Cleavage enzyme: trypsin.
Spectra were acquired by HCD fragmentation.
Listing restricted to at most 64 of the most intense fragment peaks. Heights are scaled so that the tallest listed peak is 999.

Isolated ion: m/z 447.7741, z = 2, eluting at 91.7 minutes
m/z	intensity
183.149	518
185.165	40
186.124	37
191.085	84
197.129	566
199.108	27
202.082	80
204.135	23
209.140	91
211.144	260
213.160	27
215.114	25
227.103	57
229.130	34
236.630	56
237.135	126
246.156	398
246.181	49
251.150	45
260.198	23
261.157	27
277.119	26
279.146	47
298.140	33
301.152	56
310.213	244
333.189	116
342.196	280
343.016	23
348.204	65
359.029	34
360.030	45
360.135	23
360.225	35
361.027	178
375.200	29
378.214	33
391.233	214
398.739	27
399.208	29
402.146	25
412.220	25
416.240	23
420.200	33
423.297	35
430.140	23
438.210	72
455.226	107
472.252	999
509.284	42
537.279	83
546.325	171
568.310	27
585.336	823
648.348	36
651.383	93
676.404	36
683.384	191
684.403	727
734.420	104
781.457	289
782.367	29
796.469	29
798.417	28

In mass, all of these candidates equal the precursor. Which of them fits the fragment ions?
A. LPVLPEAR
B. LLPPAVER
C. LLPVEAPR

Answer: A

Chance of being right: 99%
Fragment ions: y2 (246.16), y3 (375.20), y4 (472.25), y4++ (236.63), y5 (585.34), y6 (684.40), y7 (781.46), y7++ (391.23), b2 (211.14), b3 (310.21), b4 (423.30), y2-NH3 (229.13), y4-NH3 (455.23), y5-NH3 (568.31), a2 (183.15), VL-CO internal (185.17), PV internal (197.13), PE-CO internal (199.11), VL internal (213.16), PE internal (227.10), PEA internal (298.14)